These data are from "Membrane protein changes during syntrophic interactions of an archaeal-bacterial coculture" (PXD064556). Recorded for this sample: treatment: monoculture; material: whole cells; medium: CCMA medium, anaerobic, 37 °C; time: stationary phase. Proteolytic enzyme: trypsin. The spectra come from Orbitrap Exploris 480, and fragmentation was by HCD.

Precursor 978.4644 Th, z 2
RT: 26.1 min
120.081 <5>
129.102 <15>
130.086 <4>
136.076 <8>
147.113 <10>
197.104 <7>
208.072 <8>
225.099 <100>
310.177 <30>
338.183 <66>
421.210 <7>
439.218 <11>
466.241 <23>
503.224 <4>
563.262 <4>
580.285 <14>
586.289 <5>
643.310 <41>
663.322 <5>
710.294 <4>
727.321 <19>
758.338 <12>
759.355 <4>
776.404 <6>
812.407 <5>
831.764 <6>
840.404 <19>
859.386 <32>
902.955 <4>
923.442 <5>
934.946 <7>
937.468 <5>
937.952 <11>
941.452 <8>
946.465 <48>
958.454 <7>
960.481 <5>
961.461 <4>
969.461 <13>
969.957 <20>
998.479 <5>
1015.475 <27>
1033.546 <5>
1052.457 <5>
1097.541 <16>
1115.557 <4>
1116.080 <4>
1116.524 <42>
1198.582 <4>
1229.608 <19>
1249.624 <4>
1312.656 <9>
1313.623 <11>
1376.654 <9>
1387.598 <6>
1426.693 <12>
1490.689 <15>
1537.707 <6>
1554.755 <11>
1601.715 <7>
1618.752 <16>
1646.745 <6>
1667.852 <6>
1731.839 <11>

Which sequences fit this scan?
SHIQNM(ox)ITGVTDGFEYK
Estimated confidence: very strong, 99%

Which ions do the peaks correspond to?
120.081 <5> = imm F
129.102 <15> = y1-18
130.086 <4> = y1-17
136.076 <8> = imm Y
147.113 <10> = y1
197.104 <7> = a2
208.072 <8> = none
225.099 <100> = b2
310.177 <30> = y2
338.183 <66> = b3
421.210 <7> = y3-18
439.218 <11> = y3
466.241 <23> = b4
503.224 <4> = none
563.262 <4> = b5-17
580.285 <14> = b5
586.289 <5> = y4
643.310 <41> = y5
663.322 <5> = b6-64
710.294 <4> = b6-17
727.321 <19> = b6
758.338 <12> = y6
759.355 <4> = b14^2+
776.404 <6> = b7-64
812.407 <5> = a7
831.764 <6> = none
840.404 <19> = b7
859.386 <32> = y7
902.955 <4> = y16-64^2+
923.442 <5> = b8-18
934.946 <7> = y16^2+
937.468 <5> = none
937.952 <11> = none
941.452 <8> = b8
946.465 <48> = precursor-64^2+
958.454 <7> = y8
960.481 <5> = none
961.461 <4> = none
969.461 <13> = precursor-18^2+
969.957 <20> = precursor-17^2+
998.479 <5> = b9
1015.475 <27> = y9
1033.546 <5> = b10-64
1052.457 <5> = none
1097.541 <16> = b10
1115.557 <4> = none
1116.080 <4> = none
1116.524 <42> = y10
1198.582 <4> = b11
1229.608 <19> = y11
1249.624 <4> = b12-64
1312.656 <9> = none
1313.623 <11> = b12
1376.654 <9> = y12
1387.598 <6> = none
1426.693 <12> = y13-64
1490.689 <15> = y13
1537.707 <6> = none
1554.755 <11> = y14-64
1601.715 <7> = y14-17
1618.752 <16> = y14
1646.745 <6> = b15
1667.852 <6> = none
1731.839 <11> = y15

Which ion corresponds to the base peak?
The peak at m/z 225.099 is b2: the first 2 residues (SH), charge 1+.

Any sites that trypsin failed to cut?
Count: 0.

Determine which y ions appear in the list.
y1, y2, y3, y4, y5, y6, y7, y8, y9, y10, y11, y12, y13, y14, y15 and y16.

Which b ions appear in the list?
b2, b3, b4, b5, b6, b7, b8, b9, b10, b11, b12, b14 and b15.